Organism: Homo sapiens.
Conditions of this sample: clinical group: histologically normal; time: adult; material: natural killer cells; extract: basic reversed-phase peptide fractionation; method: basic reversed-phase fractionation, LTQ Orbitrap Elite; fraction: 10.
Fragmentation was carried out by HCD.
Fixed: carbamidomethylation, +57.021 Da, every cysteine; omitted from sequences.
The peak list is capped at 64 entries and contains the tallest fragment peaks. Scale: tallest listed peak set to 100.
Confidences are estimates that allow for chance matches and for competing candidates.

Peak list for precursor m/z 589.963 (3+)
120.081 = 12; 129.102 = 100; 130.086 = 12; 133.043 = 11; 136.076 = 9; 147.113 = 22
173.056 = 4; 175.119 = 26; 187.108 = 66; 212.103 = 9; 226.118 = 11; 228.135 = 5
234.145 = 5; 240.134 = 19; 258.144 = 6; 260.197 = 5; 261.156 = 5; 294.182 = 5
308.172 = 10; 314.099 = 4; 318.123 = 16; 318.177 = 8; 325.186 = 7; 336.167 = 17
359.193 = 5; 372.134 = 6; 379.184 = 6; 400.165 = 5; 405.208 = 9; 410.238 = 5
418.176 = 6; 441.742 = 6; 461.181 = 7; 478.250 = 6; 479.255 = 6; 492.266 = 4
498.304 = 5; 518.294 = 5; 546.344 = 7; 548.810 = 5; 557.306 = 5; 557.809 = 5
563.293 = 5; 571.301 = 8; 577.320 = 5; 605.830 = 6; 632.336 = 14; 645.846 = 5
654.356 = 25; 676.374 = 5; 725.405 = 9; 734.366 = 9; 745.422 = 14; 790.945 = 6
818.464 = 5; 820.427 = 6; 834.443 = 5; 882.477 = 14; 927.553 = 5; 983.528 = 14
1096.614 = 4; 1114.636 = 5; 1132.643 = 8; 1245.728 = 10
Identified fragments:
y1+ +K 147.113
y2+ +N 261.156
y3+ +G 318.177
y4+ +S 405.208
y5+ +L 518.294
y6+ +N 632.336
y7+ +L 745.422
y8+ +H 882.477
y8++ 441.742
y9+ +T 983.528
y9++ 492.266
y10+ +L 1096.614
y10++ 548.810
y11++ +N 605.830
y12++ +P 654.356
y13++ +C 734.366
b1+ +[Carbamyl]-E 173.056
b3+ +KC 461.181
y1-H2O+ 129.102
y1-NH3+ 130.086
y12-NH3++ 645.846
int LSG-H2O 240.134
int LSG 258.144
int PNL 325.186
int CPN 372.134
int PNLTH 563.293
int PNLTHL 676.374
C(cam) immonium 133.043
Candidate peptides:
#1 [Carbamyl]-EKCPNLTHLNLSGNK, 99%
Chemical formula: C73H122N24O25S
Calculated monoisotopic mass: 1766.8734 Da
Protein match: Acidic leucine-rich nuclear phosphoprotein 32 family member A (ANP32A, P39687)
Residues: 85-99
Organism: Homo sapiens
Observed mass: 1766.867 Da
Order not shown by the fragments: none